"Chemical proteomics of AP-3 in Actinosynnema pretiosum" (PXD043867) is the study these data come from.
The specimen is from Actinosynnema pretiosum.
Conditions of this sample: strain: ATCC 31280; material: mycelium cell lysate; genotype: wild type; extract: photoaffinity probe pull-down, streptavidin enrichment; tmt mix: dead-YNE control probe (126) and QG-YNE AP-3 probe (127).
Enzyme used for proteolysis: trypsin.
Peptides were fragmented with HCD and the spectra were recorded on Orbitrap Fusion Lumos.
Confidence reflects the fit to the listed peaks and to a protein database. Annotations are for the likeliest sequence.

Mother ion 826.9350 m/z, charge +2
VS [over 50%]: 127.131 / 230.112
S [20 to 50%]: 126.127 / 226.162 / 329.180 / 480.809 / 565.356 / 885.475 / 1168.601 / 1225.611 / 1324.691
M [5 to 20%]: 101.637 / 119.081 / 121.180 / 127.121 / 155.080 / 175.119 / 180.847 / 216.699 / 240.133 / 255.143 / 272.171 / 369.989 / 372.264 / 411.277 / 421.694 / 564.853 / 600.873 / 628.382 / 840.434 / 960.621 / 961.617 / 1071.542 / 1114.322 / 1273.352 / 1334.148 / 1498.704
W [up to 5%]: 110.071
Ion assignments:
| m/z | ion |
|---|---|
| 175.119 | y1 |
| 230.112 | b2 |
| 255.143 | y2-NH3 |
| 272.171 | y2 |
| 329.180 | b3 |
| 628.382 | y6 |
| 885.475 | y9 |
| 1071.542 | y11 |
| 1168.601 | y12 |
| 1225.611 | b13 |
| 1324.691 | y14 |
Peptide matches:
1. TQVVGPGEGAEVTGVPR [0.99]
Molecular formula: C70H117N21O25; Calculated mass: 1651.8529 Da; Error: +1.5 ppm; Protein: Deoxyguanosinetriphosphate triphosphohydrolase-like protein (KCV87_14085, A0AA45LB63); Protein positions: 54-70; Species: Actinosynnema pretiosum; Order not fixed by the main ion series: T1-Q2, V4-G5, G7-E8, G9-E11, V12-T13, G14-V15